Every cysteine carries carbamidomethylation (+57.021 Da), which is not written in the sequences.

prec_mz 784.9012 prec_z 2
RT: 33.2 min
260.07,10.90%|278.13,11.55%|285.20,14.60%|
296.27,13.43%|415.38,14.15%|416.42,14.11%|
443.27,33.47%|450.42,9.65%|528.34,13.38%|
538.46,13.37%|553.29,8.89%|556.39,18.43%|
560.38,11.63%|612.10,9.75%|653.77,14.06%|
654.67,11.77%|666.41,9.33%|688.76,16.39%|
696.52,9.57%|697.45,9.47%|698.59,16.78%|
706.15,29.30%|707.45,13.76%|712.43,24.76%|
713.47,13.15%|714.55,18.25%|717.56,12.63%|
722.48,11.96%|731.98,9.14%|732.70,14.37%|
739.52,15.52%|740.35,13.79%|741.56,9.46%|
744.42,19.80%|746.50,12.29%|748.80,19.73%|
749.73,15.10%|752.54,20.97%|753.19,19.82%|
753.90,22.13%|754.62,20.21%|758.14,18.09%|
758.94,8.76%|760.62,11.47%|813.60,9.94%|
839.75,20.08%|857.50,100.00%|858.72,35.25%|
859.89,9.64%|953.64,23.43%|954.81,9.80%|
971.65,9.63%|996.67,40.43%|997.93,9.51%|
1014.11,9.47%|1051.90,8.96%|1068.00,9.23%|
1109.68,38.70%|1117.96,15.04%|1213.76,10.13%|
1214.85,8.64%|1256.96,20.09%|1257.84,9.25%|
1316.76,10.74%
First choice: ASHFIRPFYSTSR (confidence 0.99)
Molecular formula: C72H105N21O19; Theoretical neutral mass: 1567.7896 Da; Precursor mass error: -1.1 ppm; Share of listed intensity explained: 32%; Backbone bonds with an ion: 7 of 12; Protein: Alpha-2-macroglobulin like 1 (A2ML1, A0A8V0ZQ48); Position in protein: 15-27; Neutral mass: 1567.788 Da; Order taken from the database: A1-S2, F8-Y9, S10-R13
Explained peaks:
b3-H2O	278.13
b3	296.27
a4	415.38
b4	443.27
y4	450.42
a5	528.34
b5-H2O	538.46
b5	556.39
y11++	706.15
b6	712.43
b6 13C	713.47
y6	760.62
y7	857.50
y9-NH3	1109.68

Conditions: The sample was sourced from Gallus gallus. Digestion: trypsin. Measured on LTQ Orbitrap Velos. MS2 resolution: low (0.5 m/z tolerance).